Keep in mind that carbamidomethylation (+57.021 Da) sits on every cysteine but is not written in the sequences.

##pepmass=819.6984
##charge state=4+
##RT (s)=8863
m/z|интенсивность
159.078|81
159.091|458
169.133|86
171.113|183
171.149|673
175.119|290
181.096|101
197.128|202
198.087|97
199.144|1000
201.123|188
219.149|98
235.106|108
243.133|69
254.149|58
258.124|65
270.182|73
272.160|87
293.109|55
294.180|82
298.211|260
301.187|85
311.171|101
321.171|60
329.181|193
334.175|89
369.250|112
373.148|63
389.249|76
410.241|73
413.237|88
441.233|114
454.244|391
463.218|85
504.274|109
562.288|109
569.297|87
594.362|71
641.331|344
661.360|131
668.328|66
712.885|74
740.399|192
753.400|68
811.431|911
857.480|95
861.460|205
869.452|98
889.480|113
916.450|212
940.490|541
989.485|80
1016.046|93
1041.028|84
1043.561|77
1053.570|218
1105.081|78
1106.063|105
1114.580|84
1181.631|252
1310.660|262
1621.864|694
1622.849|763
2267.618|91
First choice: VVVAYEPVWAIGTGLVPTLEQIAEVHDTLR
Chance of being right: 0.99
Cleavages seen: 18 of 29
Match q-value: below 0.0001
Source protein: Triosephosphate isomerase (tpiA, Q5LQ75)
Organism: Ruegeria pomeroyi
Order taken from the database: Y5-E6, P7-V8, I11-V16, P17-L19, T28-L29
Assignments:
mz,ion
175.119,y1 +R
389.249,y3 +TL
504.274,y4 +D
641.331,y5 +H
321.171,y5++
740.399,y6 +V
869.452,y7 +E
940.490,y8 +A
1053.570,y9 +I
1181.631,y10 +Q
1310.660,y11 +E
1621.864,y14 +PTL
811.431,y14++
199.144,b2 +VV
298.211,b3 +V
369.250,b4 +A
661.360,b6 +YE
857.480,b8 +PV
1043.561,b9 +W
1114.580,b10 +A
1016.046,y19-H2O++
171.149,a2
159.078,internal-GT
169.133,internal-PV-CO
171.113,internal-VA
197.128,internal-PV
235.106,internal-AY
243.133,internal-LE
254.149,internal-IGT-H2O
258.124,internal-WA
270.182,internal-VVA
272.160,internal-IGT
329.181,internal-IGTG
334.175,internal-VAY
413.237,internal-IAEV
441.233,internal-PTLE
454.244,internal-PVWA
463.218,internal-VAYE
569.297,internal-PTLEQ
159.091,Imm-W

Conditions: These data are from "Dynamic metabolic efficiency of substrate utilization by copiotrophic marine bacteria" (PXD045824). The study's record names Alteromonas macleodii and Ruegeria pomeroyi DSS-3. The protease here was trypsin. Acquired on Orbitrap Fusion.